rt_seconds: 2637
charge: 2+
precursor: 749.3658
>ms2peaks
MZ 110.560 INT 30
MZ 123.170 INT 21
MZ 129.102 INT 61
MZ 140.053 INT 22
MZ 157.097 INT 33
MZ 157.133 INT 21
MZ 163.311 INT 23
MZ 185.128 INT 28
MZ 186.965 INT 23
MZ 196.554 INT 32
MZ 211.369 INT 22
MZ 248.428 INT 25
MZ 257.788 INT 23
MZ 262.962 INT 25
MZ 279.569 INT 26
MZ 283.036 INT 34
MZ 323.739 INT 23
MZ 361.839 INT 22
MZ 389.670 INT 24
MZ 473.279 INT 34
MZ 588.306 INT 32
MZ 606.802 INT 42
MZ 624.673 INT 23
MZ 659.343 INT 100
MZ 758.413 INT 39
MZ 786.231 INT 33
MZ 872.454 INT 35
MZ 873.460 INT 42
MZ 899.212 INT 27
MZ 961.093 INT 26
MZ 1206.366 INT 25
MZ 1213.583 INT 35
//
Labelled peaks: 473.279 = y4, 588.306 = y5, 659.343 = y6, 758.413 = y7, 872.454 = y8, 606.802 = y11^2, 157.097 = b2, 129.102 = a2
Candidates: {"GVEPDQNVADQVAR": "almost certain"}
Mods: none | Formula: C61H100N20O24 | Calculated monoisotopic mass: 1496.7219 Da | Matched intensity: 37% | Backbone bonds with an ion: 7 of 13 | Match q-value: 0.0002 | Protein: Torsin (tor1, A0A671WAQ0) | Position in protein: 296-309 | Species: Sparus aurata

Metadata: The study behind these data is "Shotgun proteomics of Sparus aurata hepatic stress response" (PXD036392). The analysed material came from Sparus aurata. Recorded for this sample: material: liver; trial: net handling; time: 45 days. Protease used: trypsin. Spectra from Q Exactive.